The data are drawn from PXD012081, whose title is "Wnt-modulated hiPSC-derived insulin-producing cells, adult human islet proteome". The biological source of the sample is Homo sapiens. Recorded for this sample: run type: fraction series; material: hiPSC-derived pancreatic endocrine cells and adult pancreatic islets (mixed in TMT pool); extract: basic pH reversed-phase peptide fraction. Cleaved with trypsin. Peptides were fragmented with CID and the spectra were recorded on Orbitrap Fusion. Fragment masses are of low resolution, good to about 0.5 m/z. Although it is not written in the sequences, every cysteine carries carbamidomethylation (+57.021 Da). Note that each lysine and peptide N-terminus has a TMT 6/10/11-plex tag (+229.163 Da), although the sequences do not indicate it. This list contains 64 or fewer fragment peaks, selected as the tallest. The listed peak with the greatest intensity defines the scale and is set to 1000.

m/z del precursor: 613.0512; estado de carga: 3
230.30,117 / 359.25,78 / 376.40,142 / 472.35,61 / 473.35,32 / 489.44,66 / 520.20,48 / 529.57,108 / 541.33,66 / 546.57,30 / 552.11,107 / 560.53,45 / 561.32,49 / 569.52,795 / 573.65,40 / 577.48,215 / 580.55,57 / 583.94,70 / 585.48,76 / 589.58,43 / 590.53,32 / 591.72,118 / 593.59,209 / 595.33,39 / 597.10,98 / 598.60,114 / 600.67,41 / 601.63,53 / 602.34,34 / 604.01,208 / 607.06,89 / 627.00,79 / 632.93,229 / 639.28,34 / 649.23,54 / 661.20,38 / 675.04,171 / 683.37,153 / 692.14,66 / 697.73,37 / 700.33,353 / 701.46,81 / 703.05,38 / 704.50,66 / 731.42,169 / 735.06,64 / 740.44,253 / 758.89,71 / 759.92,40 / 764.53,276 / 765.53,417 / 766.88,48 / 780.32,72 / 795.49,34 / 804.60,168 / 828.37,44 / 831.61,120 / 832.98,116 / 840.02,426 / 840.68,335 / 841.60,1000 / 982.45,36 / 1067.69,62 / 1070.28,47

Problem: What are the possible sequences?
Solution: ELIDKYQLK
P(correct): 99%

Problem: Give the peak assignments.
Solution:
ion	m/z
y1	376.40
y2	489.44
b5²⁺	529.57
y5²⁺	569.52
b3	585.48
p-H2O³⁺	607.06
y6²⁺	627.00
b7²⁺	675.04
y7²⁺	683.37
b4	700.33
b4 iso1	701.46
y8²⁺	740.44

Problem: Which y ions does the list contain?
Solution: y1, y2, y5, y6, y7 and y8.

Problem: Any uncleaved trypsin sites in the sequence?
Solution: The number of missed sites is 1: after K5.